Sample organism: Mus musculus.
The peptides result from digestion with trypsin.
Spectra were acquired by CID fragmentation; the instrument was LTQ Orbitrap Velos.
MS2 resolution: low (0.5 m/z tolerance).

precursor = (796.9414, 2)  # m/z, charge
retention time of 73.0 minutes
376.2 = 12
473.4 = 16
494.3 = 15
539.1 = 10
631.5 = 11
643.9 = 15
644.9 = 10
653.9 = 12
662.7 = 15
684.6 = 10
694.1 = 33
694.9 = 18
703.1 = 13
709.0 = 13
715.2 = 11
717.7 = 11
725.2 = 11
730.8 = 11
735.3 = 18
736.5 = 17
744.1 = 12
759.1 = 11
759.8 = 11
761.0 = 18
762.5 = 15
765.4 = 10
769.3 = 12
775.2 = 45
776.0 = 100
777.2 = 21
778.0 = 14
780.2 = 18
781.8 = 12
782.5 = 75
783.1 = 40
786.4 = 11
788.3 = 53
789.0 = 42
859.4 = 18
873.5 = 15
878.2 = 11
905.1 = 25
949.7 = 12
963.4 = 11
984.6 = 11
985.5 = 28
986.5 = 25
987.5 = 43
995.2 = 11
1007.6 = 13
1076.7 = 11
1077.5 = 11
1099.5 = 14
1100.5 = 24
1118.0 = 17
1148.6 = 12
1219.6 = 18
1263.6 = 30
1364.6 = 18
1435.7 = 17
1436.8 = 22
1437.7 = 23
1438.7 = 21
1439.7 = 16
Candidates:
1. (+229.16)-TYIQC(+125.05)IAAISR	0.90
Modifications: a TMT 6/10/11-plex tag on the N-terminus and N-ethylmaleimide on C5
Matched intensity: 9%
Backbone bonds with an ion: 4 of 10
Organism: Mus musculus
Precursor neutral mass: 1591.868 Da
Labelled peaks:
ion	m/z
b2	494.3
b4	735.3
prec-H2O^2	788.3
b5	963.4
b6	1076.7
y9	1099.5